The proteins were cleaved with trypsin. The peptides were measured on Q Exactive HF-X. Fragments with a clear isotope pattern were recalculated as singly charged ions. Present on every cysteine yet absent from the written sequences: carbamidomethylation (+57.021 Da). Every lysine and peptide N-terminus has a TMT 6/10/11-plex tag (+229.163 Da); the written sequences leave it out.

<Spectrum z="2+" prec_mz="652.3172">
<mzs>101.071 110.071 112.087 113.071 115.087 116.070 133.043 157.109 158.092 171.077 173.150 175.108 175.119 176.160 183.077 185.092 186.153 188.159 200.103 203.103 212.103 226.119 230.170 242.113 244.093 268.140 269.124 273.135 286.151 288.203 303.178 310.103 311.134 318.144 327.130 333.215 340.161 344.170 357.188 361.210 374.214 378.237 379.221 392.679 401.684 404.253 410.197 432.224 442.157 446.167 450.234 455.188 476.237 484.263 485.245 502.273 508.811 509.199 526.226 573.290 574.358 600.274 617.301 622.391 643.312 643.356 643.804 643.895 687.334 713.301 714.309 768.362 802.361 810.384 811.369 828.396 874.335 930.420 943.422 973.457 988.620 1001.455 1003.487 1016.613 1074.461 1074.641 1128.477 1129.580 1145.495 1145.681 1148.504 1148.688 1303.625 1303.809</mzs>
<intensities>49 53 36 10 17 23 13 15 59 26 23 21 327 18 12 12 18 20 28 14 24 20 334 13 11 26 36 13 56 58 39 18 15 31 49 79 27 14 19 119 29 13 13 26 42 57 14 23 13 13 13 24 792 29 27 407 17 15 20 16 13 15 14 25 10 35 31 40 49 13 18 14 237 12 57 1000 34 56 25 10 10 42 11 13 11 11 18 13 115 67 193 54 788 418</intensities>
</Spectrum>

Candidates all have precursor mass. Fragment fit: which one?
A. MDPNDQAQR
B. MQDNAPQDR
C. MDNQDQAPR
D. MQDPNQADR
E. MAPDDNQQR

Candidate A, MDPNDQAQR.

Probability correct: 99%
Peaks accounted for: 101.071 = immonium Q | 112.087 = immonium R-NH3 | 157.109 = y1-H2O | 158.092 = y1-NH3 | 175.119 = y1 | 200.103 = internal QA | 212.103 = internal PN | 230.170 = cleaved tag | 244.093 = internal DQ | 286.151 = y2-NH3 | 303.178 = y2 | 327.130 = internal DPN | 333.215 = a1 | 357.188 = y3-NH3 | 361.210 = b1 | 374.214 = y3 | 442.157 = internal DPND | 455.188 = internal PNDQ | 476.237 = b2 | 484.263 = y4-H2O | 485.245 = y4-NH3 | 502.273 = y4 | 526.226 = internal PNDQA | 573.290 = b3 | 600.274 = y5-NH3 | 617.301 = y5 | 643.312 = prec-H2O++ | 643.804 = prec-NH3++ | 687.334 = b4 | 714.309 = y6-NH3 | 802.361 = b5 | 810.384 = y7-H2O | 811.369 = y7-NH3 | 828.396 = y7 | 930.420 = b6 | 943.422 = y8 | 973.457 = a7 | 1001.455 = b7 | 1303.625 = prec